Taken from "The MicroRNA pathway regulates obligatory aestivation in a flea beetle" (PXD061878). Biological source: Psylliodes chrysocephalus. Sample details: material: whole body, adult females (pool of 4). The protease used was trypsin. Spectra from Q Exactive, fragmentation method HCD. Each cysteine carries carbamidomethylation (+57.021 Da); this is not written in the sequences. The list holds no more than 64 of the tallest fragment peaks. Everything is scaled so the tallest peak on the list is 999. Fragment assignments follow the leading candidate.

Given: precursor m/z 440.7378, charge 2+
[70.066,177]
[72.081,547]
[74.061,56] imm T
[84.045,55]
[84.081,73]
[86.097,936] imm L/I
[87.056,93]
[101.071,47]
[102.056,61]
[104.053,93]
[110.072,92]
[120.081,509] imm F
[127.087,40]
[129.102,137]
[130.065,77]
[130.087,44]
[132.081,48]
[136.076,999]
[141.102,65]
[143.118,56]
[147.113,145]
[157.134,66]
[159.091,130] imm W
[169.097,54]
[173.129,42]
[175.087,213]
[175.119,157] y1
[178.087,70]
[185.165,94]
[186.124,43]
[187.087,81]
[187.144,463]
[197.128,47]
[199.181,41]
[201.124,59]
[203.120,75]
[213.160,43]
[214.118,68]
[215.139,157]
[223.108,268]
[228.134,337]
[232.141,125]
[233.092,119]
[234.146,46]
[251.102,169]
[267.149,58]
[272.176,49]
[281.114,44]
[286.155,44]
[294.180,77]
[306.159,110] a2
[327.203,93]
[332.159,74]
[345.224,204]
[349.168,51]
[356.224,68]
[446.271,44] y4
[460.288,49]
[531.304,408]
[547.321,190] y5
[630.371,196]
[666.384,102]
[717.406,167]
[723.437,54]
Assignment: FWTSAIR (90%)
Mods: none
Molecular formula: C42H61N11O10
Mass error: +0.9 ppm
Share of listed intensity explained: 23%
Bond coverage: 3 of 6
Taxon: Psylliodes chrysocephalus
Precursor neutral mass: 879.461 Da